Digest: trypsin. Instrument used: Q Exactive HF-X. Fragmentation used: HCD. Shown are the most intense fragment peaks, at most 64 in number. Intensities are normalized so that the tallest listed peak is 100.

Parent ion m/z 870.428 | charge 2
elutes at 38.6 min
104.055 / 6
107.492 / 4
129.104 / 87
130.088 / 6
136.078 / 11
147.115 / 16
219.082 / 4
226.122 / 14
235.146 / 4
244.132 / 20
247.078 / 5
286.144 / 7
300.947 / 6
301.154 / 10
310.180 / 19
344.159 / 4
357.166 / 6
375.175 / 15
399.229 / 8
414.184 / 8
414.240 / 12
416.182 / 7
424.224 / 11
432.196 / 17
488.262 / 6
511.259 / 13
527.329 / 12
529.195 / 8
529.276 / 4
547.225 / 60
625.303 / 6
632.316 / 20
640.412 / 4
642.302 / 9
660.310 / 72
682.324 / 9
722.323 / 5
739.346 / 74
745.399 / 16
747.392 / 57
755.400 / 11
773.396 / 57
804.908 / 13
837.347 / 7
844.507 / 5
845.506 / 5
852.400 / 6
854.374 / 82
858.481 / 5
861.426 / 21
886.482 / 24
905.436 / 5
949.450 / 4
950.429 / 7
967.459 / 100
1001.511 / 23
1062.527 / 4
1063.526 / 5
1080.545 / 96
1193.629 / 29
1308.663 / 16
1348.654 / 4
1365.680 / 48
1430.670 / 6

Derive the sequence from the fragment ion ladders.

The precursor, m/z 870.428 with charge state 2+, has neutral mass 1738.841 Da.

The y ladder begins at 19.018 (water plus a proton) and is read from the C-terminus:
y1 147.115: +128.097 = K
y2 310.180: +163.065 = Y
y3 424.224: +114.044 = N
y4 511.259: +87.035 = S
y5 625.303: +114.044 = N
y6 682.324: +57.021 = G
y7 739.346: +57.022 = G
y8 854.374: +115.028 = D
y9 967.459: +113.085 = L/I
y10 1080.545: +113.086 = L/I
y11 1193.629: +113.084 = L/I
y12 1308.663: +115.034 = D
y13 1365.680: +57.017 = G
Gap from the last y ion to MH+: 374.17 = an open gap

b series from the N-terminal end, starting value H+ (1.007):
b2 247.078: +246.071 = a gap that may be D + M (this step gives no order)
b3 375.175: +128.097 = K
b4 432.196: +57.021 = G
b5 547.225: +115.029 = D
b6 660.310: +113.085 = L/I
b7 773.396: +113.086 = L/I
b8 886.482: +113.086 = L/I
b9 1001.511: +115.029 = D
b ion 1430.670: +429.159 = an open gap
Last b ion to whole peptide (MH+, less water): 291.17 = a gap that may be K + Y (this step gives no order)

Reading, N- to C-terminus: <gap 246.071>KGDLLLDGGNSNYK (unresolved stretches are given as masses). I and L are not distinguished.

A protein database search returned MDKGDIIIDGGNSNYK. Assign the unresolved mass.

- MD: calculated 246.067, observed 246.071
The peptide's calculated mass is 1738.820 Da.

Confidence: 99%
Annotated peaks:
967.459	y(9)
1080.545	y(10)
129.104	y(1)-18
854.374	y(8)
739.346	y(7)
660.310	b(6)
547.225	b(5)
747.392	y(14)^2+
773.396	b(7)
1365.680	y(13)
1193.629	y(11)
886.482	b(8)
1001.511	b(9)
861.426	prec-18^2+
244.132	internal DK
632.316	a(6)
310.180	y(2)
432.196	b(4)
745.399	a(7)
1308.663	y(12)
147.115	y(1)
375.175	b(3)
804.908	y(15)^2+
511.259	y(4)
414.240	internal KGDI
136.078	imm(Y)
424.224	y(3)
301.154	internal DKG
642.302	b(6)-18
682.324	y(6)
399.229	internal GDII
414.184	b(4)-18
950.429	y(9)-17
416.182	internal DKGD
286.144	internal GDI
837.347	y(8)-17
104.055	imm(M)
357.166	b(3)-18
1430.670	b(14)
130.088	y(1)-17
625.303	y(5)
722.323	y(7)-17
247.078	b(2)
1063.526	y(10)-17
858.481	a(8)
1062.527	y(10)-18
949.450	y(9)-18
1348.654	y(13)-17
219.082	a(2)